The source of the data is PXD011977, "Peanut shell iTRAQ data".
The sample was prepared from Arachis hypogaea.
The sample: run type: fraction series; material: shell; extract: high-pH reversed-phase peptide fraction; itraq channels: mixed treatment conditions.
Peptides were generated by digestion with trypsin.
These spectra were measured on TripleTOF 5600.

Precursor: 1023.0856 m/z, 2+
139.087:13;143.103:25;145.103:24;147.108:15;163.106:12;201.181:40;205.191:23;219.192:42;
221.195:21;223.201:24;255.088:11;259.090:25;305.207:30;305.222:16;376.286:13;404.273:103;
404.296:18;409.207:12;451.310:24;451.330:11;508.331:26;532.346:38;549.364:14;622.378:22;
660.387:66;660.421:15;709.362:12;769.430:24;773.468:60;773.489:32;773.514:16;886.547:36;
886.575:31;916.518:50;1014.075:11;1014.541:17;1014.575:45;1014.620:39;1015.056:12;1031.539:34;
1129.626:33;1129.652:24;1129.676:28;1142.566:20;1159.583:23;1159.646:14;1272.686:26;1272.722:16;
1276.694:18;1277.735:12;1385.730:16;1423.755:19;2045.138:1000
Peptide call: [iTRAQ8plex]-VQQLLQDFFNGK[iTRAQ8plex] (99%)
Chemical formula: C80[13C]14H149N23[15N]2O25 | Mass error: -0.0 ppm | Explained intensity: 28% | Bond coverage: 11 of 11
Peak labels: a1 (376.29), b1 (404.27), y1 (451.31), y2 (508.33), b2 (532.35), y3 (622.38), b3 (660.39), b4 (773.49), b5 (886.58), y5 (916.52), parent-H2O++ (1014.08), parent-NH3++ (1014.58), b6 (1014.62), y6 (1031.54), b7 (1129.65), y7-NH3 (1142.57), y7 (1159.58), y8 (1272.69), b8 (1276.69), b9 (1423.76)